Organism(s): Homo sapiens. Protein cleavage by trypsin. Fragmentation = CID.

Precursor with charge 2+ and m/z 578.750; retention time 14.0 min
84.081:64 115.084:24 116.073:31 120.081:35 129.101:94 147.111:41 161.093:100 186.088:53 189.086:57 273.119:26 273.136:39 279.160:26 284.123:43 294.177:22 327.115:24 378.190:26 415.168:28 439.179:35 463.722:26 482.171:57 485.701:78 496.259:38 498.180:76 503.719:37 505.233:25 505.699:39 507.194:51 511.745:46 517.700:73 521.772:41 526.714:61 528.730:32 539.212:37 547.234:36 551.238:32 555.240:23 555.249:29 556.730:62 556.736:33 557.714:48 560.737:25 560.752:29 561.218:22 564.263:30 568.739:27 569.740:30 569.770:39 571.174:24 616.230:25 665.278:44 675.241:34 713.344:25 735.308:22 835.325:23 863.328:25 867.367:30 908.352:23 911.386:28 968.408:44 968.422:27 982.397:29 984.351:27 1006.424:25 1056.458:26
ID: TSTADYAMFK and a sodium ion in place of a proton (+21.982 Da), position not fixed by the fragments (90%)
Protein: Fibrinogen gamma chain (FGG, P02679)
Fragment matches:
84.081 64 Imm-K-NH3
115.084 24 ?
116.073 31 ?
120.081 35 Imm-F
129.101 94 y1-H2O
147.111 41 y1
161.093 100 a2
186.088 53 ?
189.086 57 b2
273.119 26 ?
273.136 39 ?
279.160 26 ?
284.123 43 ?
294.177 22 y2
327.115 24 ?
378.190 26 ?
415.168 28 ?
439.179 35 ?
463.722 26 ?
482.171 57 ?
485.701 78 ?
496.259 38 y4
498.180 76 b5
503.719 37 ?
505.233 25 ?
505.699 39 ?
507.194 51 ?
511.745 46 ?
517.700 73 ?
521.772 41 ?
526.714 61 ?
528.730 32 ?
539.212 37 ?
547.234 36 ?
551.238 32 ?
555.240 23 ?
555.249 29 ?
556.730 62 ?
556.736 33 ?
557.714 48 ?
560.737 25 ?
560.752 29 ?
561.218 22 ?
564.263 30 ?
568.739 27 ?
569.740 30 parent-H2O^2
569.770 39 ?
571.174 24 ?
616.230 25 ?
665.278 44 ?
675.241 34 ?
713.344 25 ?
735.308 22 ?
835.325 23 a8
863.328 25 b8
867.367 30 y7
908.352 23 ?
911.386 28 ?
968.408 44 ?
968.422 27 y8
982.397 29 ?
984.351 27 ?
1006.424 25 ?
1056.458 26 ?